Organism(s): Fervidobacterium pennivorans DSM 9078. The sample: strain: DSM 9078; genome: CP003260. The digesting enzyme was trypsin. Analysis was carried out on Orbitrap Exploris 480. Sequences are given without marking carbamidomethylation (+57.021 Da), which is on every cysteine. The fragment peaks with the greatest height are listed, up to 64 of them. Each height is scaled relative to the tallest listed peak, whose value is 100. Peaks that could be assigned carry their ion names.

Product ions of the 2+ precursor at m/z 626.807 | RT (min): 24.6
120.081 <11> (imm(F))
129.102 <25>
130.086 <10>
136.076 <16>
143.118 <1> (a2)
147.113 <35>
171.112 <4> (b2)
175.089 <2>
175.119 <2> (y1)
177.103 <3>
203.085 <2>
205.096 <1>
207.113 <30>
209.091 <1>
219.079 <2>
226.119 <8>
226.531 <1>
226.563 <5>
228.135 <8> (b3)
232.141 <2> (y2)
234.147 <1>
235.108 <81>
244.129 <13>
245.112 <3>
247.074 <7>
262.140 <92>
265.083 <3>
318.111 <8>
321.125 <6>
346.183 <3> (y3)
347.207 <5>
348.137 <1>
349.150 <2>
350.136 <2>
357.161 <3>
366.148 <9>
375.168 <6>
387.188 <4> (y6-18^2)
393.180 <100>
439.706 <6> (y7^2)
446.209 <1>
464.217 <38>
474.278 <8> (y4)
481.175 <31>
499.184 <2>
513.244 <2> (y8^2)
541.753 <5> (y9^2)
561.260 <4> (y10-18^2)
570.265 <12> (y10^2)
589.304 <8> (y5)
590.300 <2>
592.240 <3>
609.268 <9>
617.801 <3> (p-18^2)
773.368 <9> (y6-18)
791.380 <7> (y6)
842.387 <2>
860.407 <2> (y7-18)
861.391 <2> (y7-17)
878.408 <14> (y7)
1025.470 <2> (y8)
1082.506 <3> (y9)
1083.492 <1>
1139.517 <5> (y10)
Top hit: LGGFSW[+15.9949]DKNGR [0.90]
PTMs: oxidation on W6; Elemental formula: C55H81N17O17; Calculated mass: 1251.5996 Da; From protein: ABC-type dipeptide transport system, periplasmic component (Ferpe_1837, H9UEE5); Order taken from the database: none